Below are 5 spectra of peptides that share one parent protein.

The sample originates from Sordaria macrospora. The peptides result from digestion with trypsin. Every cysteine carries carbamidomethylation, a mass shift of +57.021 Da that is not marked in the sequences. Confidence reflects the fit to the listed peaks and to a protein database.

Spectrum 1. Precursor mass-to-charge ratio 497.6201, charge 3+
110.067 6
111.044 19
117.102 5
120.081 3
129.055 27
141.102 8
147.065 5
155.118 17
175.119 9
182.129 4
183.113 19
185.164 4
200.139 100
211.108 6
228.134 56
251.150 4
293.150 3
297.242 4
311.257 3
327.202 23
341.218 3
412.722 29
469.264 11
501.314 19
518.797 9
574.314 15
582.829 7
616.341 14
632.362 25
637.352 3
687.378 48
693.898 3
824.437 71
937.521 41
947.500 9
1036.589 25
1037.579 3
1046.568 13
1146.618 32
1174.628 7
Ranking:
- NIVQVLHADNIVR, 99%
Peak assignments:
110.067 6 n/a
111.044 19 n/a
117.102 5 n/a
120.081 3 n/a
129.055 27 n/a
141.102 8 n/a
147.065 5 n/a
155.118 17 n/a
175.119 9 y1
182.129 4 n/a
183.113 19 n/a
185.164 4 n/a
200.139 100 a2
211.108 6 b2-NH3
228.134 56 b2
251.150 4 int(LH)
293.150 3 n/a
297.242 4 n/a
311.257 3 n/a
327.202 23 b3
341.218 3 int(IVQ)
412.722 29 y7++
469.264 11 y8++
501.314 19 y4
518.797 9 y9++
574.314 15 y10-NH3++
582.829 7 y10++
616.341 14 y5
632.362 25 y11++
637.352 3 n/a
687.378 48 y6
693.898 3 n/a
824.437 71 y7
937.521 41 y8
947.500 9 n/a
1036.589 25 y9
1037.579 3 n/a
1046.568 13 n/a
1146.618 32 n/a
1174.628 7 n/a

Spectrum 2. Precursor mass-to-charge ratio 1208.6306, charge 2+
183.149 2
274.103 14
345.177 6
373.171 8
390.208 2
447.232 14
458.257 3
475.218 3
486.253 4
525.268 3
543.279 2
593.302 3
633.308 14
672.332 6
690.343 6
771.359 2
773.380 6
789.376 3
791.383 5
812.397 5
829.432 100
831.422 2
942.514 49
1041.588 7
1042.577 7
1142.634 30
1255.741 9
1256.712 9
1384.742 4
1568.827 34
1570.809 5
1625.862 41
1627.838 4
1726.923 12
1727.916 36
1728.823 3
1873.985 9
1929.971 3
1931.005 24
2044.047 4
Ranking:
- TGDVLGFTGPSEITVLPVWGGTGR, 99%
Peak assignments:
183.149 2 n/a
274.103 14 b3
345.177 6 a4
373.171 8 b4
390.208 2 y4
447.232 14 y5
458.257 3 a5
475.218 3 n/a
486.253 4 b5
525.268 3 b6-H2O
543.279 2 b6
593.302 3 n/a
633.308 14 y6
672.332 6 b7-H2O
690.343 6 b7
771.359 2 n/a
773.380 6 b8-H2O
789.376 3 n/a
791.383 5 b8
812.397 5 y8-NH3
829.432 100 y8
831.422 2 n/a
942.514 49 y9
1041.588 7 y10
1042.577 7 n/a
1142.634 30 y11
1255.741 9 y12
1256.712 9 n/a
1384.742 4 y13
1568.827 34 y15
1570.809 5 n/a
1625.862 41 y16
1627.838 4 n/a
1726.923 12 y17
1727.916 36 n/a
1728.823 3 n/a
1873.985 9 y18
1929.971 3 n/a
1931.005 24 y19
2044.047 4 y20

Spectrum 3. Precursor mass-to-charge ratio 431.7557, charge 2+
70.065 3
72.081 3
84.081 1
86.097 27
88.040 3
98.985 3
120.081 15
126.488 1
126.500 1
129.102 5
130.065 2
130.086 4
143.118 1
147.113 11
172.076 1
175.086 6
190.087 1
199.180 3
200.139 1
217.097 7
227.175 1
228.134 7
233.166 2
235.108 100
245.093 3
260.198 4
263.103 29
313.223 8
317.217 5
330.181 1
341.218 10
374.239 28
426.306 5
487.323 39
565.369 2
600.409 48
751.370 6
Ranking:
- DFLLGGIK, 99%
Peak assignments:
70.065 3 n/a
72.081 3 n/a
84.081 1 Imm-K-NH3
86.097 27 Imm-L/I
88.040 3 a1
98.985 3 n/a
120.081 15 Imm-F
126.488 1 n/a
126.500 1 n/a
129.102 5 y1-H2O
130.065 2 n/a
130.086 4 y1-NH3
143.118 1 n/a
147.113 11 y1
172.076 1 n/a
175.086 6 n/a
190.087 1 n/a
199.180 3 int(LL-CO)
200.139 1 n/a
217.097 7 n/a
227.175 1 int(LL)
228.134 7 int(LGG)
233.166 2 n/a
235.108 100 a2
245.093 3 b2-H2O
260.198 4 y2
263.103 29 b2
313.223 8 n/a
317.217 5 y3
330.181 1 n/a
341.218 10 int(LLGG)
374.239 28 y4
426.306 5 n/a
487.323 39 y5
565.369 2 n/a
600.409 48 y6
751.370 6 n/a

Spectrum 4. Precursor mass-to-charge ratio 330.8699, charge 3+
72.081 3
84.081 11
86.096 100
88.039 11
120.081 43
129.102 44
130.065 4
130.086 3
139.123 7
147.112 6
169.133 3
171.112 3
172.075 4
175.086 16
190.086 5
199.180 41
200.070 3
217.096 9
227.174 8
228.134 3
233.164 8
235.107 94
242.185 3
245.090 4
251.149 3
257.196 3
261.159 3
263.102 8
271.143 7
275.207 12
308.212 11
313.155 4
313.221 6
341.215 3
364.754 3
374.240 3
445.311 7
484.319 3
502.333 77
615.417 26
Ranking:
- DFLLGGIKK, 99%
Peak assignments:
72.081 3 n/a
84.081 11 Imm-K-NH3
86.096 100 Imm-L/I
88.039 11 a1
120.081 43 Imm-F
129.102 44 y1-H2O
130.065 4 n/a
130.086 3 y1-NH3
139.123 7 n/a
147.112 6 y1
169.133 3 n/a
171.112 3 int(LG)
172.075 4 n/a
175.086 16 n/a
190.086 5 n/a
199.180 41 int(LL-CO)
200.070 3 n/a
217.096 9 n/a
227.174 8 int(LL)
228.134 3 int(LGG)
233.164 8 int(FL-CO)
235.107 94 a2
242.185 3 int(IK)
245.090 4 b2-H2O
251.149 3 n/a
257.196 3 y2-H2O
261.159 3 int(FL)
263.102 8 b2
271.143 7 n/a
275.207 12 y2
308.212 11 y6++
313.155 4 n/a
313.221 6 n/a
341.215 3 int(LLGG)
364.754 3 y7++
374.240 3 int(FLL)
445.311 7 y4
484.319 3 n/a
502.333 77 y5
615.417 26 y6

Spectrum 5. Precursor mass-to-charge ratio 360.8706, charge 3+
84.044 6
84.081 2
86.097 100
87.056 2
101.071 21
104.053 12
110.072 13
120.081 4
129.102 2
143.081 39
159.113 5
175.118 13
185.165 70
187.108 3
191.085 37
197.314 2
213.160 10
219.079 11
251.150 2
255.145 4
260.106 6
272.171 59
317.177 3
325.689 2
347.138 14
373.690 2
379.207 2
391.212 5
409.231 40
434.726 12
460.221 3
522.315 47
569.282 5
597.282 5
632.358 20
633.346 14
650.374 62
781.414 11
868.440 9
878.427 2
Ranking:
- LVSMQLHPR, 99%
Peak assignments:
84.044 6 Imm-Q-NH3
84.081 2 n/a
86.097 100 Imm-L/I
87.056 2 n/a
101.071 21 Imm-Q
104.053 12 Imm-M
110.072 13 Imm-H
120.081 4 n/a
129.102 2 n/a
143.081 39 n/a
159.113 5 int(VS-CO)
175.118 13 y1
185.165 70 a2
187.108 3 int(VS)
191.085 37 int(SM-CO)
197.314 2 n/a
213.160 10 b2
219.079 11 int(SM)
251.150 2 int(LH)
255.145 4 y2-NH3
260.106 6 int(MQ)
272.171 59 y2
317.177 3 y5-NH3++
325.689 2 y5++
347.138 14 int(SMQ)
373.690 2 n/a
379.207 2 int(QLH)
391.212 5 y6++
409.231 40 y3
434.726 12 y7++
460.221 3 int(SMQL)
522.315 47 y4
569.282 5 n/a
597.282 5 n/a
632.358 20 n/a
633.346 14 y5-NH3
650.374 62 y5
781.414 11 y6
868.440 9 y7
878.427 2 n/a

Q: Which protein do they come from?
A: Lethal giant larvae (Lgl)-like C-terminal domain-containing protein (SMACR_08603, A0A8S8ZWF4).

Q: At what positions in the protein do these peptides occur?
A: LVSMQLHPR (175-183), NIVQVLHADNIVR (465-477), TGDVLGFTGPSEITVLPVWGGTGR (826-849), DFLLGGIK (988-995), DFLLGGIKK (988-996).

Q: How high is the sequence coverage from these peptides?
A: The coverage comes to 55 of 999 residues, or 6%.